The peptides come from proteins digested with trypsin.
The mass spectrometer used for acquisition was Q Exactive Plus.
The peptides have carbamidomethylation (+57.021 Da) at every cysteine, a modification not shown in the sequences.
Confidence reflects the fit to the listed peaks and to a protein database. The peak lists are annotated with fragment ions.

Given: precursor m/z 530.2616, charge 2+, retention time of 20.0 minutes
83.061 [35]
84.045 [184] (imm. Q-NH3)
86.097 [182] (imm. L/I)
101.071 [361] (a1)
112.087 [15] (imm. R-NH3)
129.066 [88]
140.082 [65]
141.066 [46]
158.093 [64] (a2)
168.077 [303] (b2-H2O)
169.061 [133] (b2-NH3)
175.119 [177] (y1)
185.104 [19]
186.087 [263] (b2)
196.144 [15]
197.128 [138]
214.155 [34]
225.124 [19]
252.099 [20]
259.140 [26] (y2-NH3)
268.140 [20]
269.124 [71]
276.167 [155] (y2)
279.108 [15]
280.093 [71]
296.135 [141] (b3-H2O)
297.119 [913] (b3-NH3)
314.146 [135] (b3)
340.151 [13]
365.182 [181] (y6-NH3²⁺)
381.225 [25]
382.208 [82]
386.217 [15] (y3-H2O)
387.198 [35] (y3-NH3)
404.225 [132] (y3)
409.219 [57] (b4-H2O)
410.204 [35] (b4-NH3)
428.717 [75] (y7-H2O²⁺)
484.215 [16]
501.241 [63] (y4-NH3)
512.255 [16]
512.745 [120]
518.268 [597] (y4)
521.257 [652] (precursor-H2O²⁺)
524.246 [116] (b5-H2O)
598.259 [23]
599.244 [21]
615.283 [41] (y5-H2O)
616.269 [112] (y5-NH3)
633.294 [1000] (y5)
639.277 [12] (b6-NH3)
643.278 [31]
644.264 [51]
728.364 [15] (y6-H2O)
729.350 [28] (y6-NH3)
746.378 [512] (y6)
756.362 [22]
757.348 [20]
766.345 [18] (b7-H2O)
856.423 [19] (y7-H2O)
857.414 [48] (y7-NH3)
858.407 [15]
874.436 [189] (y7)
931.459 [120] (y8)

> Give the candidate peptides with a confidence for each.
QGQIDNQTR (99%)

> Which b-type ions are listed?
b2 and b3.

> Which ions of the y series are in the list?
y1, y2, y3, y4, y5, y6, y7 and y8.

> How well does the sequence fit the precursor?
The calculated value is m/z 530.2625, and the resulting error is -1.7 ppm.